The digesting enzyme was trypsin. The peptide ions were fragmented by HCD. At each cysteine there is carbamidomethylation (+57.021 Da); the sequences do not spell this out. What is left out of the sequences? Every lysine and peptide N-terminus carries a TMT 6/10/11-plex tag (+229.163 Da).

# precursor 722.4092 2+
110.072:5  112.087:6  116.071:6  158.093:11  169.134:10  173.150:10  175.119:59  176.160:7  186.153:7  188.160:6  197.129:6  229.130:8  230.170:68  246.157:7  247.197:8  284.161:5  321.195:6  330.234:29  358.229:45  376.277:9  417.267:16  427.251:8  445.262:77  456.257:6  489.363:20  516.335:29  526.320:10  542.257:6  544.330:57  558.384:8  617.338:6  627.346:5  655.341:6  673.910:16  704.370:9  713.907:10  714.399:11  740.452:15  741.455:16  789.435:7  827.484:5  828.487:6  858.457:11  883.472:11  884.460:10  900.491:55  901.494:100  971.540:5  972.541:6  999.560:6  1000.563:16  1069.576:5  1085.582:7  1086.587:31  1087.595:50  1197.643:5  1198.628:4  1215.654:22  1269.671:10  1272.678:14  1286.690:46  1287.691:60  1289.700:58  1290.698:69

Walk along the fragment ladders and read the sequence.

Precursor m/z 722.4092, charge 2+, neutral mass 1442.804 Da.

y series, C-terminal end first, starting from the mass of water plus a proton (19.018):
y1 175.119: +156.101 = R
y2 246.157: +71.038 = A
y ion 617.338: +371.181 = a gap, not read here
y ion 704.370: +87.032 = S
y ion 900.491: +196.121 = a gap, perhaps P + V
y ion 999.560: +99.069 = V
y ion 1086.587: +87.027 = S
The last y ion falls 357.22 short of MH+, which corresponds to Q with the terminal +229.16

b-ion series, N-terminus onward, starting at 1.007 (a proton):
b1 358.229: +357.222 = Q with the terminal +229.16
b2 445.262: +87.033 = S
b3 544.330: +99.068 = V
b5 740.452: +196.122 = a gap, perhaps P + V
b6 827.484: +87.032 = S
b8 971.540: +144.056 = a gap, perhaps G + S
b9 1085.582: +114.042 = N
The whole peptide (MH+ - H2O) lies 340.22 above the last b ion, matching a gap, not read here

Across the two ladders, b 1085.582 to the complement of y 246.157: 113.08 = L/I

These steps get as far as QSV[gap 196.122]S[gap 144.056]NLAR, leaving the gaps open. Mass does not tell L from I, so L stands for either.

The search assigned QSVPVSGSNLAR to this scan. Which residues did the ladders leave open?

196.122 Da is PV, whose residues add up to 196.121.
144.056 Da is GS, whose residues add up to 144.053.
The whole peptide comes to 1442.804 Da, against 1442.804 measured.

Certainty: 0.99
Peak labels: b2 (445.26) | intact tag (230.17) | y1 (175.12) | b3 (544.33) | y9 (900.49) | b1 (358.23) | y11 (1086.59) | a1 (330.23) | a3 (516.34) | a2 (417.27) | b5 (740.45) | y9-NH3 (883.47) | y1-NH3 (158.09) | internal VP-CO (169.13) | b3-H2O (526.32) | y7 (704.37) | b2-H2O (427.25) | y2-NH3 (229.13) | y2 (246.16) | b9 (1085.58) | imm. R-NH3 (112.09) | internal PVSGSN (542.26) | internal VP (197.13) | y6 (617.34) | y4-NH3 (456.26) | y10 (999.56) | internal SVP (284.16) | b6 (827.48) | b8 (971.54)